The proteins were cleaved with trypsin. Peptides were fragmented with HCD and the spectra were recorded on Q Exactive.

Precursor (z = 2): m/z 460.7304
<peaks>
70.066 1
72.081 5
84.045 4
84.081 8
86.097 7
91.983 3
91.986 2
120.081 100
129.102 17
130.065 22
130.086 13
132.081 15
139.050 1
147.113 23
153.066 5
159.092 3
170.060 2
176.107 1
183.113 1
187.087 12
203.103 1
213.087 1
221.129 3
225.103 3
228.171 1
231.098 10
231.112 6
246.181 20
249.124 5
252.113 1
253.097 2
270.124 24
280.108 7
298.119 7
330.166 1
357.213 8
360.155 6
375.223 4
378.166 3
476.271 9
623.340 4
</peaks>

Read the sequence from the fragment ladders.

The neutral mass calculated from the precursor m/z 460.7304 and charge 2+ is 919.446 Da.

y series (read from the C-terminus; start 19.018, water plus a proton):
y1 147.113: +128.095 = K
y2 246.181: +99.068 = V
y3 375.223: +129.042 = E
y4 476.271: +101.048 = T
y5 623.340: +147.069 = F
Delta mass, final y ion to intact peptide (MH+): 297.11 = a gap (residues unknown)

What the steps support is [297.11]FTEVK; they leave the rest open.

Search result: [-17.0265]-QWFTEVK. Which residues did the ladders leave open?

The gap of 297.11 is [-17.0265]-QW, calculated 297.111.
The peptide's calculated mass is 919.444 Da.

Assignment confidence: confident
Peak assignments:
72.081  Imm-V
84.045  a1
84.081  Imm-K-17
120.081  Imm-F
129.102  y1-18
130.086  y1-17
147.113  y1
159.092  Imm-W
203.103  TE-28 internal
213.087  TE-18 internal
221.129  FT-28 internal
228.171  y2-18
231.098  TE internal
231.112  FT-18 internal
246.181  y2
249.124  FT internal
270.124  a2
280.108  b2-18
298.119  b2
330.166  TEV internal
357.213  y3-18
360.155  FTE-18 internal
375.223  y3
378.166  FTE internal
476.271  y4
623.340  y5